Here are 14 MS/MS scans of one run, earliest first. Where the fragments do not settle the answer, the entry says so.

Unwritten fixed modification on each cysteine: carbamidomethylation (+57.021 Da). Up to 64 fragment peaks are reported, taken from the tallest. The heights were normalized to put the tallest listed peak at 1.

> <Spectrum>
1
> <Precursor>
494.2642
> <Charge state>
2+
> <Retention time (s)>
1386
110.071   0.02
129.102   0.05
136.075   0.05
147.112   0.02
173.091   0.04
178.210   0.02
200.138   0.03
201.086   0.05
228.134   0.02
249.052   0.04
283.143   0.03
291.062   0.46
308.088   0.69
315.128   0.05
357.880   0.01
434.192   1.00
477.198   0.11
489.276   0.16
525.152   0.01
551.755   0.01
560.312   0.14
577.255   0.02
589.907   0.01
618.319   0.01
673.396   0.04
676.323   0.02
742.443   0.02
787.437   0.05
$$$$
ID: AENLAGLSGR
Estimated confidence: 0.90
Other contenders: none
Chemical formula: C40H70N14O15
Fragment annotation:
mz,ion
173.091,a2
201.086,b2
315.128,b3
489.276,y5
560.312,y6
673.396,y7
787.437,y8

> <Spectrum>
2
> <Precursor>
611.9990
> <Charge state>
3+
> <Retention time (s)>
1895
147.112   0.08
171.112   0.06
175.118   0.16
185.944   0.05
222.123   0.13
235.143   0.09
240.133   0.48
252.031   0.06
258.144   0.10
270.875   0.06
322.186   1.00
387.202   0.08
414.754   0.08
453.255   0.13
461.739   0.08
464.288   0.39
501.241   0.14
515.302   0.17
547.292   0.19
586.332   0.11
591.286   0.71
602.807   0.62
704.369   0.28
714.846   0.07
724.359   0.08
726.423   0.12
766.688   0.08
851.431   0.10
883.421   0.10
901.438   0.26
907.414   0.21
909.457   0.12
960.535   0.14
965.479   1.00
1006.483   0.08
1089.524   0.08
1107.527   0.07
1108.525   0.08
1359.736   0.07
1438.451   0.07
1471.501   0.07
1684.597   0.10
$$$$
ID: RTYELEDVTIVPSRR
Estimated confidence: 0.90
Other contenders: none
Chemical formula: C79H132N24O26
Fragment annotation:
mz,ion
175.118,y1
414.754,y7++
464.288,y8++
515.302,y4
907.414,b7
1006.483,b8
1089.524,b9-H2O
1107.527,b9
1108.525,b9 iso1
Likely also present: EKGGFLGPDFR/2 at m/z 611.81, with b2 258.144, y2 322.186, y5 591.286, y6 704.369, b9 901.438, y9 965.479

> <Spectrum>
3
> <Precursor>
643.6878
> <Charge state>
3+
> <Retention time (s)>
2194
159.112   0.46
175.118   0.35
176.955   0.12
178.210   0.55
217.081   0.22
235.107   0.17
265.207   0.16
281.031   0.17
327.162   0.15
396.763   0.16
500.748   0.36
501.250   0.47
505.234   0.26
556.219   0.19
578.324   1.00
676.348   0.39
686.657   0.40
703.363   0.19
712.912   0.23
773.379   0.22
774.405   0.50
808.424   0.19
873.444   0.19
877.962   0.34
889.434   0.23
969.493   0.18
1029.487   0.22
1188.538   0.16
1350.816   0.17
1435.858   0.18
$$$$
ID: RRELLATSLDAVVSQDR
Estimated confidence: 0.90
Other contenders: none
Chemical formula: C80H141N27O28
Fragment annotation:
mz,ion
175.118,y1
505.234,y4
578.324,b10++
703.363,y6
712.912,b13++
774.405,y7
877.962,b16++
889.434,y8

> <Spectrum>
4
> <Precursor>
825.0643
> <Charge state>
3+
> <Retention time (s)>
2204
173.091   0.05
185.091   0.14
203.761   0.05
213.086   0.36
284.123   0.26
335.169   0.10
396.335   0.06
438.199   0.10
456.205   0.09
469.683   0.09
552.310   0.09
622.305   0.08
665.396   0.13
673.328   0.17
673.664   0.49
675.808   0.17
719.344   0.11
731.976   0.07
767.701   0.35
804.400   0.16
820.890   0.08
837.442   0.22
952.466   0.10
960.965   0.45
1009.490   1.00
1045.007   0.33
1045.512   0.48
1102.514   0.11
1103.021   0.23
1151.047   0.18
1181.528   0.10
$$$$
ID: ATPDAPPTDRIEEQDGDITYIR
Estimated confidence: 0.90
Other contenders: none
Chemical formula: C105H165N29O40
Fragment annotation:
mz,ion
173.091,b2
185.091,int PD-CO
213.086,int PD
284.123,int PDA
438.199,b5-H2O
456.205,b5
552.310,y4
665.396,y5
767.701,y20+++
804.400,y13++
837.442,y7
952.466,y8
960.965,y16++
1009.490,y17++
1045.007,y18++
1045.512,y18++ iso1
1102.514,y19++
1103.021,y19++ iso1
1151.047,y20++

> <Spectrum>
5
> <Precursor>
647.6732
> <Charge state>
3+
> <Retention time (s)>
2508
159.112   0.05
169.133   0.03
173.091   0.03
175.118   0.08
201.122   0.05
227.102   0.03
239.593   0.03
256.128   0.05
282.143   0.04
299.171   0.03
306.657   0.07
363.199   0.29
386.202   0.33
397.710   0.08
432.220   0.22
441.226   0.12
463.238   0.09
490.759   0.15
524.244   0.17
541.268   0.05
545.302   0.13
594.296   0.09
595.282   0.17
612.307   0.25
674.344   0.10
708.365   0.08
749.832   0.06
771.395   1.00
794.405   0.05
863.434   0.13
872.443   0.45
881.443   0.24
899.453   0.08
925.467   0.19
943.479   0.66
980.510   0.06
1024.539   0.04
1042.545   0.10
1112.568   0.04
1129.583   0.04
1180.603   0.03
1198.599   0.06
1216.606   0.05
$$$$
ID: QGLGNAAISSVATPEQLER
Estimated confidence: 0.99
Other contenders: none
Chemical formula: C81H137N25O30
Fragment annotation:
mz,ion
173.091,int AT
175.118,y1
201.122,int IS
227.102,int PE
282.143,b3-NH3
299.171,b3
386.202,y6++
463.238,y8-H2O++
524.244,b6-NH3
541.268,b6
545.302,y4
594.296,b7-H2O
595.282,b7-NH3
612.307,b7
674.344,y5
708.365,b8-NH3
771.395,y6
794.405,b9-H2O
872.443,y7
881.443,b10-H2O
899.453,b10
925.467,y8-H2O
943.479,y8
980.510,b11-H2O
1024.539,y9-H2O
1042.545,y9
1129.583,y10
1198.599,y11-H2O
1216.606,y11

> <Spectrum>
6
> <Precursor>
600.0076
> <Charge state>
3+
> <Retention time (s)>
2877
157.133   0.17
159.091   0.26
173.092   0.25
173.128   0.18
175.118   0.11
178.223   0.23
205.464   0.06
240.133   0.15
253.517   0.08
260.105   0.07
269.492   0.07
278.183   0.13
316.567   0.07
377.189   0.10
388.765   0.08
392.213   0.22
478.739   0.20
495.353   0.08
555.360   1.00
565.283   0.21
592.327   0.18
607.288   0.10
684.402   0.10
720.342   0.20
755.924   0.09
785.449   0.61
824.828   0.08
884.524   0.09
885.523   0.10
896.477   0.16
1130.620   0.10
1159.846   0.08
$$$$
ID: IAGTNLVSGTVTEPGILR
Estimated confidence: 0.90
Other contenders: none
Chemical formula: C78H136N22O26
Fragment annotation:
mz,ion
157.133,a2
175.118,y1
278.183,y5++
555.360,y5
684.402,y6
785.449,y7
884.524,y8
885.523,y8 iso1
896.477,b10-H2O

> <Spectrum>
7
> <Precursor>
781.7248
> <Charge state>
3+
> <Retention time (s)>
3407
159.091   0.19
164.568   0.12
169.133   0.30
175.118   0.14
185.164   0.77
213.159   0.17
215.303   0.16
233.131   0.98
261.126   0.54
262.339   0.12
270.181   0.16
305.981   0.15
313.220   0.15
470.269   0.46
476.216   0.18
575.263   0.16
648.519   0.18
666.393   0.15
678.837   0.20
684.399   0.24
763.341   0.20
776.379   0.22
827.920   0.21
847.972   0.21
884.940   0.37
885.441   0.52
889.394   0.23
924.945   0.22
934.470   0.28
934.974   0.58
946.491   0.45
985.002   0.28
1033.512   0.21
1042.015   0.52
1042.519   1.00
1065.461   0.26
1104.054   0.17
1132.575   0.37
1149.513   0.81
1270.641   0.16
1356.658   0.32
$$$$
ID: M[Oxidation]LNTVNGQISHWFDTLPTPR
Estimated confidence: 0.99
Other contenders: none
Chemical formula: C104H159N29O31S
Fragment annotation:
mz,ion
159.091,immonium W
175.118,y1
233.131,a2
261.126,b2
470.269,y4
476.216,b4
666.393,y6-H2O
678.837,y11++
684.399,y6
827.920,y14++
884.940,y15++
885.441,y15++ iso1
934.470,y16++
934.974,y16++ iso1
946.491,y8
985.002,y17++
1033.512,y18-NH3++
1042.015,y18++
1042.519,y18++ iso1
1132.575,y9
1356.658,y11

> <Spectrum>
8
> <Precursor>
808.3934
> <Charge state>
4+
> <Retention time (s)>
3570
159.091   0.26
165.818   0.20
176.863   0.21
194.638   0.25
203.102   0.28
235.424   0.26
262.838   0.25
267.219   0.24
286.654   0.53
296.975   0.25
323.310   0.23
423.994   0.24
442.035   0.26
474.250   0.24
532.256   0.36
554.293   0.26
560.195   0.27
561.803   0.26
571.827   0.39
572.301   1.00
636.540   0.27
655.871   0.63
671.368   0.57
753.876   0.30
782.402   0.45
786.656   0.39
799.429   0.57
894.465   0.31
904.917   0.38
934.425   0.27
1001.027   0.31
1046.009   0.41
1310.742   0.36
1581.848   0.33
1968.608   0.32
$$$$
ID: TESTLIDPGLDTADHGFFDTQGIQVPGAEAK
Estimated confidence: 0.60
Other contenders: none
Fragment annotation:
mz,ion
203.102,a2
286.654,y6++
532.256,b5
554.293,y6-H2O
572.301,y6
671.368,y7
782.402,y8-NH3
799.429,y8

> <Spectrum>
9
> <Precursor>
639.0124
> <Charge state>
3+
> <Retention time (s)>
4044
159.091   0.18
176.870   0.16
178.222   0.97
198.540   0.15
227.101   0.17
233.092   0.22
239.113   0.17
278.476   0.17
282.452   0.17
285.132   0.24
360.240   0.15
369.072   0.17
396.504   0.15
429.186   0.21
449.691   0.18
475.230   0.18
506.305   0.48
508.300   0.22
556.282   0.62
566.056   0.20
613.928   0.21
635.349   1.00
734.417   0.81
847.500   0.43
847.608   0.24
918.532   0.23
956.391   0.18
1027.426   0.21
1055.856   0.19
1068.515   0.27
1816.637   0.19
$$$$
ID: FHITWGTGPALVEIFAR
Estimated confidence: 0.90
Other contenders: none
Chemical formula: C92H135N23O22
Fragment annotation:
mz,ion
159.091,immonium W
285.132,b2
506.305,y4
508.300,y9++
635.349,y5
734.417,y6
847.500,y7
918.532,y8
1068.515,b10

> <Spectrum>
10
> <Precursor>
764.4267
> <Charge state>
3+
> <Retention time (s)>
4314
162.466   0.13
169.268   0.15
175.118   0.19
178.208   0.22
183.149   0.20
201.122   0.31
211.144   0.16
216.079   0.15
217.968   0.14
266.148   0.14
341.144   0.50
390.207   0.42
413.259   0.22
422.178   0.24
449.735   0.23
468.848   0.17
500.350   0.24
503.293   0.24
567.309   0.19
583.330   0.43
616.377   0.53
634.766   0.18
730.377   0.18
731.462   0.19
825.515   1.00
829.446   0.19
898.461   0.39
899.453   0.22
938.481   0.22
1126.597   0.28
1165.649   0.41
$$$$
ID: IPEQVYVSPLPDQPLDVLLR
Estimated confidence: 0.90
Other contenders: none
Chemical formula: C106H171N25O31
Fragment annotation:
mz,ion
175.118,y1
183.149,a2
211.144,b2
341.144,int PDQ
413.259,y7++
500.350,y4
567.309,b5
583.330,y10++
730.377,b6
825.515,y7
829.446,b7
898.461,b8-H2O
899.453,b8-NH3
1126.597,b10
1165.649,y10

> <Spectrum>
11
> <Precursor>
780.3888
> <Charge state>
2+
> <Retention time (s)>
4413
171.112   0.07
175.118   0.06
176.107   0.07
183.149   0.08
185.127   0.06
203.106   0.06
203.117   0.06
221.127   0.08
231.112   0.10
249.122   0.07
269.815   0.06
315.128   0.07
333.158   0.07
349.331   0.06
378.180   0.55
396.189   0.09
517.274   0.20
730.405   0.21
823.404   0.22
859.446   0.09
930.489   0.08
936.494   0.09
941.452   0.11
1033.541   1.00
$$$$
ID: FTFMPIGELWYR
Estimated confidence: 0.99
Other contenders: none
Chemical formula: C77H106N16O17S
Fragment annotation:
mz,ion
171.112,int IG
175.118,y1
221.127,a2
231.112,b2-H2O
249.122,b2
378.180,b3-H2O
396.189,b3
517.274,y8++
823.404,y6
936.494,y7
1033.541,y8
Likely also present: ALNEAVDEVIAVADAEGIDAGAVK/3 at m/z 780.74, with b2 185.127, y8 730.405, y9 859.446, y10 930.489, b9 941.452

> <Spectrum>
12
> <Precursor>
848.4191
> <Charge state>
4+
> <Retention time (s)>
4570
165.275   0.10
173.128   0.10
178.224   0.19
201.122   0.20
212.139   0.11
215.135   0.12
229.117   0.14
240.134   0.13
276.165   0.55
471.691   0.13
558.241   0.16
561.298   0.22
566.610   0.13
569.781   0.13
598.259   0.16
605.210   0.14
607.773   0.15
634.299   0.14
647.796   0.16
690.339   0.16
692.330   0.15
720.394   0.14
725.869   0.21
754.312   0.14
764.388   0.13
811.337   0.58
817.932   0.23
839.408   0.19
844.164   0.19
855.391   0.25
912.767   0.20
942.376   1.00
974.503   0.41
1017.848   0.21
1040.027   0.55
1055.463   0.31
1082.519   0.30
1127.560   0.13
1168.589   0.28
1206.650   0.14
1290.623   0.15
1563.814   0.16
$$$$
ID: TRSDYMGMLGTVMNSLALQDFLQKEGIDTR
Estimated confidence: 0.90
Other contenders: none
Chemical formula: C144H236N40O48S3
Fragment annotation:
mz,ion
173.128,int TV-CO
201.122,int TV
229.117,int ID
276.165,y2
471.691,b8++
561.298,y5
598.259,b11-H2O++
647.796,b12-H2O++
690.339,y6
754.312,b6
811.337,b7
844.164,p-NH3++++
942.376,b8
974.503,y17++
1040.027,y18++
1055.463,b9
1168.589,y21++
1206.650,y10

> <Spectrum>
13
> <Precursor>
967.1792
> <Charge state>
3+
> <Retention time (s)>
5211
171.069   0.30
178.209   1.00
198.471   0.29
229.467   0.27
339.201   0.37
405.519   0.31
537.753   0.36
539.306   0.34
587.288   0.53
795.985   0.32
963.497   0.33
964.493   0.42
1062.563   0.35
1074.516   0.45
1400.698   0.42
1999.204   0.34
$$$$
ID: CGLERPVDFVVGAPLQVVDLVQWFR
Estimated confidence: 0.60
Other contenders: none
Fragment annotation:
mz,ion
339.201,int PLQ
537.753,b9++
587.288,b10++
963.497,y7
1062.563,y8
1074.516,b9
1400.698,b13

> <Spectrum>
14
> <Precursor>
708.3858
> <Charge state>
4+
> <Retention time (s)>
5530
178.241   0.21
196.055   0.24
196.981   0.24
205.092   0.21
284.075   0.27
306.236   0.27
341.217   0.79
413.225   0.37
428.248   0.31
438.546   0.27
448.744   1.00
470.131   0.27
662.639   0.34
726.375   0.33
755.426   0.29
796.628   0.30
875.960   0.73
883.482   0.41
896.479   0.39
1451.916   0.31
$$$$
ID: QLAAAAEAVAALPETIQEAVQEVVSPPK
Estimated confidence: 0.90
Other contenders: none
Chemical formula: C125H208N32O42
Fragment annotation:
mz,ion
341.217,y3
428.248,y4
726.375,b8
755.426,y7
875.960,y16++
883.482,y8
896.479,b10

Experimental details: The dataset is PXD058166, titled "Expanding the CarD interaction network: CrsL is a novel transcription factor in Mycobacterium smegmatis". Taxon: Mycolicibacterium smegmatis. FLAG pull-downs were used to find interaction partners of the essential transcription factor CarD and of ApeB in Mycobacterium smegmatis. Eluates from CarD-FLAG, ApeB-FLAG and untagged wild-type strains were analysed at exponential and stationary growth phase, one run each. Recorded for this sample: material: cells; genotype: ApeB-FLAG; treatment: anhydrotetracycline induction; dose: 10 ng/mL anhydrotetracycline; time: stationary phase (24 h); medium: Middlebrook 7H9 with 0.2% glycerol and 0.05% Tween 80; extract: anti-FLAG immunoprecipitation eluate. Digestion was done with trypsin. Measured on Orbitrap Fusion Lumos (HCD).